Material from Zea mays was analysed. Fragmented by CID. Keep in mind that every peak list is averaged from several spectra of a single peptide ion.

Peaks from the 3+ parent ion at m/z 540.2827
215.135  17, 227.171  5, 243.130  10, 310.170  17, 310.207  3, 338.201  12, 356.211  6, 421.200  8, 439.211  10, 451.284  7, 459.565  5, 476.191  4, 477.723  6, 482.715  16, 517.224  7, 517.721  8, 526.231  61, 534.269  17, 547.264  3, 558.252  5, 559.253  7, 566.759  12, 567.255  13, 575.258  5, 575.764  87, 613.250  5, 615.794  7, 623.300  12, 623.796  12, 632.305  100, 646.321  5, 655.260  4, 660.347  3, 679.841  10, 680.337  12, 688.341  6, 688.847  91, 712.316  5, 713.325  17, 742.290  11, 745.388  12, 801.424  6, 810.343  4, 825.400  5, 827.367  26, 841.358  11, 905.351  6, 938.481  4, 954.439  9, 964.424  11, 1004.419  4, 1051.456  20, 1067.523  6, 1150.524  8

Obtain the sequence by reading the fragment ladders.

Neutral precursor mass: 1617.826 Da, from m/z 540.2827 at charge 3+.

y ladder from the C-terminus, baseline water + proton = 19.018:
y2 310.170: +291.152 = possibly K + Y
y3 439.211: +129.041 = E
y5 713.325: +274.114 = maybe H + H
y6 827.367: +114.042 = N
y7 964.424: +137.057 = H
y8 1051.456: +87.032 = S
y9 1150.524: +99.068 = V
Between the last y ion and the whole peptide (MH+): 468.31 = a stretch of undetermined residues

b ions, from the N-terminus, starting at a proton (1.007):
b2 243.130: +242.123 = possibly E + L/I, or K + N
b3 356.211: +113.081 = L/I

b 356.211 plus y 1150.524 differs from the neutral mass plus two protons by 113.11 = L/I

Sequence with mass gaps: [242.123]LLVSHN[274.114]E[291.152]. L = Leu or Ile.

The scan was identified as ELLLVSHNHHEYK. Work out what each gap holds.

EL weighs 242.127, for the gap of 242.123.
HH weighs 274.118, for the gap of 274.114.
YK weighs 291.158, for the gap of 291.152.
The whole peptide comes to 1617.826 Da, against 1617.826 measured.

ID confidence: firm
Peaks accounted for: 310.170 -> y2+; 439.211 -> y3+; 713.325 -> y5+; 827.367 -> y6+; 964.424 -> y7+; 482.715 -> y7++; 1051.456 -> y8+; 526.231 -> y8++; 1150.524 -> y9+; 575.764 -> y9++; 632.305 -> y10++; 688.847 -> y11++; 459.565 -> y11+++; 745.388 -> y12++; 243.130 -> b2+; 356.211 -> b3+; 421.200 -> y3-H2O+; 558.252 -> y4-H2O+; 810.343 -> y6-NH3+; 517.224 -> y8-H2O++; 517.721 -> y8-NH3++; 566.759 -> y9-H2O++; 567.255 -> y9-NH3++; 623.300 -> y10-H2O++; 623.796 -> y10-NH3++; 679.841 -> y11-H2O++; 680.337 -> y11-NH3++; 338.201 -> b3-H2O+; 451.284 -> b4-H2O+; 646.321 -> b11-H2O++; 215.135 -> a2+; 534.269 -> parent-H2O+++; 227.171 -> internal LL; 476.191 -> internal SHNH